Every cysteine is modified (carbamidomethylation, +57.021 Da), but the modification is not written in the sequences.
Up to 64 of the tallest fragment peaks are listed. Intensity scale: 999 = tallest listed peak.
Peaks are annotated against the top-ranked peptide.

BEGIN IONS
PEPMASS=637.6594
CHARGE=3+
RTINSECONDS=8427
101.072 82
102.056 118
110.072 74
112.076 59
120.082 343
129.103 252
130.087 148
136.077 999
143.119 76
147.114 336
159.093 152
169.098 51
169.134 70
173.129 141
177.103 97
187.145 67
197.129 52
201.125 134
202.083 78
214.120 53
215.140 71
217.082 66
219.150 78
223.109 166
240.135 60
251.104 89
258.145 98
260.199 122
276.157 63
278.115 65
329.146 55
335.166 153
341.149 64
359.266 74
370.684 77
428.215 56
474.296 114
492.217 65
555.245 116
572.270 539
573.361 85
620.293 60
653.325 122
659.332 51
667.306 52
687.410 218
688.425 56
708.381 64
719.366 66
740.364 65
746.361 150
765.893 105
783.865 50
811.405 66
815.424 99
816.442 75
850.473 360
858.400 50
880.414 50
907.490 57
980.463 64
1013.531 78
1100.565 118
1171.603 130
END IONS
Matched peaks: 147.114 y1 +K, 260.199 y2 +L, 359.266 y3 +V, 474.296 y4 +D, 573.361 y5 +V, 687.410 y6 +N, 850.473 y7 +Y, 1013.531 y8 +Y, 1100.565 y9 +S, 1171.603 y10 +A, 201.125 b2 +LS, 572.270 b5 +EQN, 740.364 b7 +PA, 811.405 b8 +A, 129.103 y1-H2O, 130.087 y1-NH3, 555.245 b5-NH3, 880.414 b9-H2O, 173.129 a2, 169.098 int. PA, 214.120 int. NV, 217.082 int. SE, 223.109 int. SY-CO, 240.135 int. PAA, 251.104 int. SY, 278.115 int. YN, 329.146 int. NVD, 428.215 int. NVDV, 101.072 immonium Q, 102.056 immonium E, 136.077 immonium Y
Candidate: LSEQNPAASYYNVDVLK [0.99]
PTMs: none
Elemental formula: C85H131N21O29
Share of listed intensity explained: 64%
Species: Homo sapiens

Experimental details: The sample originates from Homo sapiens. Recorded for this sample: material: colorectal tissue, microdissected cells (FFPE); clinical group: adenoma. Digestion was done with trypsin. Fragmentation type: HCD.